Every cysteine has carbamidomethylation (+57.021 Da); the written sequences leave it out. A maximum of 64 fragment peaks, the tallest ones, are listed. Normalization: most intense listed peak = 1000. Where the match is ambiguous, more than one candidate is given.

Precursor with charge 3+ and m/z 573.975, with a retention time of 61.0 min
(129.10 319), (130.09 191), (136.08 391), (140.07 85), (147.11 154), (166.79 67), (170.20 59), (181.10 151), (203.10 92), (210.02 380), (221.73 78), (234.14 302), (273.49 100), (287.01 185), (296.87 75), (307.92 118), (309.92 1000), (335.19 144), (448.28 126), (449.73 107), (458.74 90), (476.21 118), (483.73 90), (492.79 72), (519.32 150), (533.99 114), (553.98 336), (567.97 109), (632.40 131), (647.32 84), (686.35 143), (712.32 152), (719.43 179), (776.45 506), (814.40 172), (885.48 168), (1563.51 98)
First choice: ETDKKDNLGSLALTSK
How sure: confident
Alternatives: none found
Intensity explained: 35%; Backbone bonds with an ion: 8 of 15; Protein: Treble clef zinc finger domain-containing protein (C3747_2g119, A0A2V2XL05); Protein positions: 153-168; Taxon: Trypanosoma cruzi; Order not fixed by the main ion series: E1-L8
Assigned peaks:
147.11  y1
234.14  y2
335.19  y3
448.28  y4
519.32  y5
632.40  y6
719.43  y7
776.45  y8
129.10  y1-H2O
130.09  y1-NH3
203.10  a2
567.97  precursor-H2O³⁺

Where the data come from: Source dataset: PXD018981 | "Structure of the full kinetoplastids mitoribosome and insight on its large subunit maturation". Species in the dataset: Leishmania tarentolae and Trypanosoma cruzi cruzi. Proteins were digested with trypsin. MS used: Q Exactive.